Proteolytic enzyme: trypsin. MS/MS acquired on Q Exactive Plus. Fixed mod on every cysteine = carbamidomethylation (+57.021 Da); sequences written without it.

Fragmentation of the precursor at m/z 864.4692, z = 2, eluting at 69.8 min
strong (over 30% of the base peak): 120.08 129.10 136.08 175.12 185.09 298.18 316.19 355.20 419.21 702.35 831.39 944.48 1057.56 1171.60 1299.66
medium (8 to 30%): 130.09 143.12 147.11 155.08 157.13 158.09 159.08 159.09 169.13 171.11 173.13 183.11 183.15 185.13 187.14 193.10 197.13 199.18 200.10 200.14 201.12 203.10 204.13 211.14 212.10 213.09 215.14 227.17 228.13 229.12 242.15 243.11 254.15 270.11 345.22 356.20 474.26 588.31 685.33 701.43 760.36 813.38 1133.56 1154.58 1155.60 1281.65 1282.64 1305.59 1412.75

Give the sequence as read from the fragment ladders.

A neutral mass of 1726.924 Da follows from the precursor at m/z 864.4692 with charge 2+.

Series: y; read from: C-terminus; start: water plus a proton (19.018):
y1 175.12: +156.10 = R
y3 345.22: +170.10 = a gap that could be A + V, or G + L/I
y4 474.26: +129.04 = E
y5 588.31: +114.05 = N
y6 702.35: +114.04 = N
y7 831.39: +129.04 = E
y8 944.48: +113.09 = L/I
y9 1057.56: +113.08 = L/I
y10 1171.60: +114.04 = N
y11 1299.66: +128.06 = Q
y12 1412.75: +113.09 = L/I
End of the y ladder to MH+: 315.18 = a gap of unknown composition

b ladder from the N-terminus, baseline proton = 1.007:
b2 203.10: +202.09 = a gap that could be A + M, or T + T
b3 316.19: +113.09 = L/I

What the steps support is <gap 202.09>LLQNLLENNE<gap 170.10>R; they leave the rest open. L stands for leucine or isoleucine, which have the same mass.

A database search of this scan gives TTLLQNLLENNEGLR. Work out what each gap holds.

The gap of 202.09 is TT, calculated 202.095.
The gap of 170.10 is GL, calculated 170.106.
Its calculated mass is 1726.921 Da, and the precursor gives 1726.924.

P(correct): 99%
Peak identities: 143.12 = internal GL-CO; 158.09 = y1-NH3; 171.11 = internal GL; 175.12 = y1; 185.09 = b2-H2O; 187.14 = internal TL-CO; 197.13 = internal TL-H2O; 199.18 = internal LL-CO; 200.14 = internal NL-CO; 203.10 = b2; 215.14 = internal TL; 227.17 = internal LL; 228.13 = internal NL; 242.15 = internal LQ; 243.11 = internal QN; 298.18 = b3-H2O; 316.19 = b3; 345.22 = y3; 474.26 = y4; 588.31 = y5; 685.33 = y6-NH3; 702.35 = y6; 813.38 = y7-H2O; 831.39 = y7; 944.48 = y8; 1057.56 = y9; 1154.58 = y10-NH3; 1171.60 = y10; 1281.65 = y11-H2O; 1282.64 = y11-NH3; 1299.66 = y11; 1412.75 = y12